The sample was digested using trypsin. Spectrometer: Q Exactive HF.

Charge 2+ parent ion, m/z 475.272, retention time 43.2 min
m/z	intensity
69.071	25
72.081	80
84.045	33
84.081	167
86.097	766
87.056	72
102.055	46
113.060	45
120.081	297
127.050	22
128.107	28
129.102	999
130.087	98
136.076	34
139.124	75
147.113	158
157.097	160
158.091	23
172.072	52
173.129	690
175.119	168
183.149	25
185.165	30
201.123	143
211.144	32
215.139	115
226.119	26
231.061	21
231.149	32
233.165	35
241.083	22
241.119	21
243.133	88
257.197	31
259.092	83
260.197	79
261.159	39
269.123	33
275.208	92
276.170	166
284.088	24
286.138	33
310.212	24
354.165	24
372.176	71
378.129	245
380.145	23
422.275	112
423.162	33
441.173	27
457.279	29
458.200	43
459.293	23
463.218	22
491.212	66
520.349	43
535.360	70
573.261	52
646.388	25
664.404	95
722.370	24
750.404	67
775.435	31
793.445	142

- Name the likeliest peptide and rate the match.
  #1 [+43.0058]-IEEIFKK (highly likely)

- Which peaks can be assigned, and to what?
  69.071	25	unknown
72.081	80	unknown
84.045	33	imm. E-H2O
84.081	167	imm. K-NH3
86.097	766	imm. L/I
87.056	72	unknown
102.055	46	imm. E
113.060	45	unknown
120.081	297	imm. F
127.050	22	unknown
128.107	28	unknown
129.102	999	a1
130.087	98	y1-NH3
136.076	34	unknown
139.124	75	unknown
147.113	158	y1
157.097	160	b1
158.091	23	unknown
172.072	52	unknown
173.129	690	unknown
175.119	168	unknown
183.149	25	unknown
185.165	30	unknown
201.123	143	unknown
211.144	32	unknown
215.139	115	internal EI-CO
226.119	26	unknown
231.061	21	unknown
231.149	32	unknown
233.165	35	internal IF-CO
241.083	22	internal EE-H2O
241.119	21	unknown
243.133	88	internal EI
257.197	31	y2-H2O
259.092	83	internal EE
260.197	79	unknown
261.159	39	internal IF
269.123	33	unknown
275.208	92	y2
276.170	166	internal FK
284.088	24	unknown
286.138	33	b2
310.212	24	unknown
354.165	24	internal EEI-H2O
372.176	71	internal EEI
378.129	245	unknown
380.145	23	unknown
422.275	112	y3
423.162	33	unknown
441.173	27	unknown
457.279	29	unknown
458.200	43	unknown
459.293	23	unknown
463.218	22	unknown
491.212	66	unknown
520.349	43	unknown
535.360	70	y4
573.261	52	unknown
646.388	25	y5-H2O
664.404	95	y5
722.370	24	unknown
750.404	67	unknown
775.435	31	y6-H2O
793.445	142	y6